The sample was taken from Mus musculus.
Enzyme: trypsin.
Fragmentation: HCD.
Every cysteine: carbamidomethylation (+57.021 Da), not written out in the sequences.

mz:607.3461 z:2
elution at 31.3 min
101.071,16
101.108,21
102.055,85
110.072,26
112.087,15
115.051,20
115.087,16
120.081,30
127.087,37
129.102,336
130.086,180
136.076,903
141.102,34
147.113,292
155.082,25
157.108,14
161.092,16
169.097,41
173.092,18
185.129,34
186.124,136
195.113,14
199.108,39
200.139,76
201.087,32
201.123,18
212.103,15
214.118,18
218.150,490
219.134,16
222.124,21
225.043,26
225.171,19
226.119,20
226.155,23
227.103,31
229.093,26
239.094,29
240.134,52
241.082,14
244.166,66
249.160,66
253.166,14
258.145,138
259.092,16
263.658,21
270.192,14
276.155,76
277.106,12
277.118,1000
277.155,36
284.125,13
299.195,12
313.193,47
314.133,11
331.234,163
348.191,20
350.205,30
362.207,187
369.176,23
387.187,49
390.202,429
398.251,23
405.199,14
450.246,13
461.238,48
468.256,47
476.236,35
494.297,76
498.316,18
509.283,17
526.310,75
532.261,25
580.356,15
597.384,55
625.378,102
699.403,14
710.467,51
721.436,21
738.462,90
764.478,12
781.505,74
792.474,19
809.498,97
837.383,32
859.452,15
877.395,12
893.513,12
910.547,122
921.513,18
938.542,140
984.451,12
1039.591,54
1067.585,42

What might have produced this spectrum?
1. RLQQVLAEEK (confidence 0.99)

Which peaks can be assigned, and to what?
imm. Q 101.071 | imm. K 101.108 | imm. E 102.055 | imm. R-NH3 112.087 | y1-H2O 129.102 | y1-NH3 130.086 | y1 147.113 | b2-NH3 253.166 | y2-H2O 258.145 | b2 270.192 | y2 276.155 | b5++ 313.193 | y3-H2O 387.187 | b3 398.251 | y3 405.199 | y4 476.236 | a4 498.316 | b4-NH3 509.283 | b4 526.310 | a5 597.384 | b5 625.378 | a6 710.467 | b6-NH3 721.436 | b6 738.462 | a7 781.505 | b7-NH3 792.474 | b7 809.498 | a8 910.547 | b8-NH3 921.513 | b8 938.542 | a9 1039.591 | b9 1067.585

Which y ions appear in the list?
y1, y2, y3 and y4.

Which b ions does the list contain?
b2, b3, b4, b5, b6, b7, b8 and b9.